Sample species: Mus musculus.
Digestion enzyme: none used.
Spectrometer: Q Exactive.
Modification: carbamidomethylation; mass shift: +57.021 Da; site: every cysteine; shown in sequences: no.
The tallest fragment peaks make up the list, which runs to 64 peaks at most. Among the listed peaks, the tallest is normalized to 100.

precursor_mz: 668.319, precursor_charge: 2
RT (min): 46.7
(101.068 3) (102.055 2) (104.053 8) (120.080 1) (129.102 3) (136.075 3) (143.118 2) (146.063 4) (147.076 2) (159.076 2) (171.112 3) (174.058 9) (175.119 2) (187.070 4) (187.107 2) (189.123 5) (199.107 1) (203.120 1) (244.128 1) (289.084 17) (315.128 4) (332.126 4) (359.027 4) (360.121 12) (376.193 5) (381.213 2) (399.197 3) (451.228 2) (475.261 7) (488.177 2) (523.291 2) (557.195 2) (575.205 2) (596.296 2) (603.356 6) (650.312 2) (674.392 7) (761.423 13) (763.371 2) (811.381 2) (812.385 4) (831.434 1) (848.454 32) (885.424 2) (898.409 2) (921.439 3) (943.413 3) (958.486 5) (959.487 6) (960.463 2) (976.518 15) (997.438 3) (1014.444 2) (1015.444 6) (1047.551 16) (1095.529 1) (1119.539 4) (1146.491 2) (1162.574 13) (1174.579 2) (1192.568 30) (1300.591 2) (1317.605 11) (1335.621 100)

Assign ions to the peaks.
175.119 y1 | 376.193 y3 | 475.261 y4 | 603.356 y5 | 674.392 y6 | 761.423 y7 | 381.213 y7 2+ | 848.454 y8 | 976.518 y9 | 1047.551 y10 | 1162.574 y11 | 174.058 b1 | 289.084 b2 | 360.121 b3 | 488.177 b4 | 575.205 b5 | 831.434 y8-NH3 | 959.487 y9-NH3 | 557.195 b5-H2O | 943.413 b9-NH3 | 146.063 a1 | 332.126 a3 | 1335.621 precursor | 159.076 internal SA | 187.070 internal DA | 315.128 internal DAQ | 104.053 immonium M

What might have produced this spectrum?
[Acetyl]-MDAQSSAKVNSR
ID confidence: almost certain, 99%